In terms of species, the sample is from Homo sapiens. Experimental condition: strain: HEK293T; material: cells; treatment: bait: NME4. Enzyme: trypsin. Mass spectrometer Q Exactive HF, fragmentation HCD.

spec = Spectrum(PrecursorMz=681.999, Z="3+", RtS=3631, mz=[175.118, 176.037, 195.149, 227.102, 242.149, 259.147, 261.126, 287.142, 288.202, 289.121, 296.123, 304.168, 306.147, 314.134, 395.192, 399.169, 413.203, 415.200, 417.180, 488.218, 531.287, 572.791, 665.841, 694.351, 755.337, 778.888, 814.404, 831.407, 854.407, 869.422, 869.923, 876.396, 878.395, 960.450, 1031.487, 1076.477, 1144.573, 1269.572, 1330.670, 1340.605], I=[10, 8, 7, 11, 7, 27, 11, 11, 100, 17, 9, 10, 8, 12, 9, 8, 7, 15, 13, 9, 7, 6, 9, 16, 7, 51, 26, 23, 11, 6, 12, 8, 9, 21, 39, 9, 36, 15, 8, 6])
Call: [+27.9949]-M[+15.9949]LQAPESVLAEHYQDLR (90%)
Modified residues: formylation on the N-terminus and oxidation on M1
Monoisotopic mass: 2042.9731 Da
Bonds covered: 13 of 16
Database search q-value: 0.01
Protein match: Nucleoside diphosphate kinase, mitochondrial (NME4, O00746)
Residues: 73-89
Protein's organism: Homo sapiens
Order not fixed by the main ion series: P5-E6, S7-V8, Q14-D15
Interpreted peaks:
175.118	y1
288.202	y2
531.287	y4
694.351	y5
831.407	y6
960.450	y7
1031.487	y8
1144.573	y9
572.791	y9²⁺
1330.670	y11
665.841	y11²⁺
778.888	y13²⁺
814.404	y14²⁺
176.037	b1
289.121	b2
417.180	b3
488.218	b4
869.422	y15-H2O²⁺
869.923	y15-NH3²⁺
399.169	b3-H2O
261.126	a2
227.102	PE internal
242.149	LQ internal
296.123	PES-H2O internal
314.134	PES internal
413.203	PESV internal